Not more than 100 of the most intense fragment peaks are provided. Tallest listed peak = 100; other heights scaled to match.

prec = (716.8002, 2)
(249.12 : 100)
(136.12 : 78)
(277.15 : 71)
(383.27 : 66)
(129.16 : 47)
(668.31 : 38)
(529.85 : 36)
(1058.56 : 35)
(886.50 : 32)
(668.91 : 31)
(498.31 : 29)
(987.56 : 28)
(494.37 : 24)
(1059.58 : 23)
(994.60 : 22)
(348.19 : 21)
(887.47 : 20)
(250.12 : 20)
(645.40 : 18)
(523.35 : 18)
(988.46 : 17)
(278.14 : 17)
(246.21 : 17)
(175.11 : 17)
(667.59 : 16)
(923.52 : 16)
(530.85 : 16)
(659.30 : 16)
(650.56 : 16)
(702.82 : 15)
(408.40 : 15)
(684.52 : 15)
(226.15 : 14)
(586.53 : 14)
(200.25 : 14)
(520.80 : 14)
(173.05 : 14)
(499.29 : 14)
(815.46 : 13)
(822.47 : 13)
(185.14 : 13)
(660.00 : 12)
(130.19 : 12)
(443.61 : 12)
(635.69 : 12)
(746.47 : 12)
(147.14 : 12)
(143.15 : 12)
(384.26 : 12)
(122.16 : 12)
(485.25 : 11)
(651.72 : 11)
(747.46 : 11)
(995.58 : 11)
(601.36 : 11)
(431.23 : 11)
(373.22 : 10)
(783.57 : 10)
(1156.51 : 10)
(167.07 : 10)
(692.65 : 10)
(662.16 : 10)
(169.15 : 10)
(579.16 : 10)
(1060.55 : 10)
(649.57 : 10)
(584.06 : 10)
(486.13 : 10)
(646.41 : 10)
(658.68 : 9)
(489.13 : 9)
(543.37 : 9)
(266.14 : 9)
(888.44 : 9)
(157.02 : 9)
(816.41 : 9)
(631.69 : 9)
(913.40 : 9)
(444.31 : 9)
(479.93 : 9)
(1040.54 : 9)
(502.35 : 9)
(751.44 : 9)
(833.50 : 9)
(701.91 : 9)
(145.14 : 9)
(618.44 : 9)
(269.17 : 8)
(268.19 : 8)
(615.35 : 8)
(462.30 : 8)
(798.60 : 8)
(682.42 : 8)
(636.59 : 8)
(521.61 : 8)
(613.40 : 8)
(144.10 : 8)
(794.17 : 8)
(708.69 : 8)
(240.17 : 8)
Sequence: YLATAS[Phospho]TM[Oxidation]DHAR, 85%; YLATAST[Phospho]M[Oxidation]DHAR, 10%
Formula: C56H90N17O23PS
Calculated mass: 1431.5854 Da
Matched intensity: 38%
Stretches of unproven order: Y1-L2, T4-A5
Peak assignments (first sequence): 175.11 y1 | 246.21 y2 | 249.12 a2 | 277.15 b2 | 348.19 b3 | 383.27 y3 | 384.26 y3 13C | 431.23 b4-H2O | 498.31 y4 | 502.35 b5-H2O | 529.85 y10-H3PO4++ | 543.37 y9++ | 645.40 y5 | 646.41 y5 13C | 746.47 y6 | 815.46 y7-H3PO4 | 816.41 y7-H3PO4 13C | 886.50 y8-H3PO4 | 887.47 y8-H3PO4 13C | 913.40 y7 | 987.56 y9-H3PO4 | 988.46 y9-H3PO4 13C | 1058.56 y10-H3PO4 | 1059.58 y10-H3PO4 13C | 1156.51 y10

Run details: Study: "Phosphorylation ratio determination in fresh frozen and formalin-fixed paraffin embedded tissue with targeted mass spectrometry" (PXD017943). organism=Homo sapiens. Conditions of this sample: material: formalin-fixed paraffin-embedded brain tissue; clinical group: normal brain. Instrument of acquisition: Orbitrap Fusion Lumos. Expect fragment mass errors of up to 0.5 m/z.